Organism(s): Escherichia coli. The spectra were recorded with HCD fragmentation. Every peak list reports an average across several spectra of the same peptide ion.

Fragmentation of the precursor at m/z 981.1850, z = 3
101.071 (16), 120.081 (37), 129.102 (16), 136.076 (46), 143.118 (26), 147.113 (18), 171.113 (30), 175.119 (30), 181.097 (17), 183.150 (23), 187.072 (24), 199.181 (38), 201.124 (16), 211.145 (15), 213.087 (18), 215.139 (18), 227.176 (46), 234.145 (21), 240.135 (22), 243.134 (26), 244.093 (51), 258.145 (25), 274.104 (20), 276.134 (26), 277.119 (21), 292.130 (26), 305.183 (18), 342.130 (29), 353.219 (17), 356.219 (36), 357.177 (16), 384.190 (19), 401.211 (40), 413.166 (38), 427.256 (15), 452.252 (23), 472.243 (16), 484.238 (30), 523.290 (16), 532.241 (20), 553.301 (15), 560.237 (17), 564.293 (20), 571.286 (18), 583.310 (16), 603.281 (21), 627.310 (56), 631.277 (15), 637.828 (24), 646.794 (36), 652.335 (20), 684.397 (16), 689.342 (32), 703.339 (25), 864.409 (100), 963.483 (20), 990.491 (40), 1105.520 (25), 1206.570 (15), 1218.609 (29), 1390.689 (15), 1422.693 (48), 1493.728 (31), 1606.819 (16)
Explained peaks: y1 (147.113), y2 (234.145), y3 (305.183), y4 (452.252), y5 (523.290), y6 (652.335), y8 (864.409), y9 (963.483), y11 (1206.570), y13 (1390.689), b2 (171.113), b3 (258.145), b7 (684.397), y1-H2O (129.102), b3-H2O (240.135), b4-H2O (353.219), b6-H2O (553.301), a2 (143.118), int TGD (274.104), int PDE (342.130), int LDQ (357.177), int PDEA (413.166), int IAEL (427.256), int PITGD (484.238), int PDEAF (560.237), int PITGDV (583.310), int PDEAFA (631.277), immonium Q (101.071), immonium F (120.081)
Top hit: AVSIAELVSPITGDVVALDQVPDEAFASK
Probability correct: 99%
Theoretical neutral mass: 2940.5332 Da; Intensity explained: 41%; Cleavages seen: 13 of 28; Stretches of unproven order: A1-V2, I4-L7, V8-V16, A17-L18, D19-Q20, P22-D23